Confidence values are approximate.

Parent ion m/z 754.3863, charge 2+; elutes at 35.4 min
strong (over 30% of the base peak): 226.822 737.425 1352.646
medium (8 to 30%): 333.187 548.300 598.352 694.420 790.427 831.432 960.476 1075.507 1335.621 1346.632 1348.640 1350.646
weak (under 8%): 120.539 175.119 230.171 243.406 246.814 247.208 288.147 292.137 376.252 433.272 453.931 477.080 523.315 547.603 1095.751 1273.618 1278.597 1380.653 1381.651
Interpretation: (+304.21)-QDELQQEASR
How sure: 99%
Mods: a TMTpro tag on the N-terminus | Formula: C55[13C]7H103N17[15N]2O24 | Matched intensity: 16% | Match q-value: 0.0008 | Observed mass: 1506.758 Da | Order taken from the database: Q5-E7, A8-S9
Ion assignments:
  960.48 y8
  548.30 b2
  333.19 y3
  790.43 b4
  831.43 y7
  1075.51 y9
  433.27 b1
  175.12 y1

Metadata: The digesting enzyme was trypsin. Instrument | Orbitrap Fusion Lumos.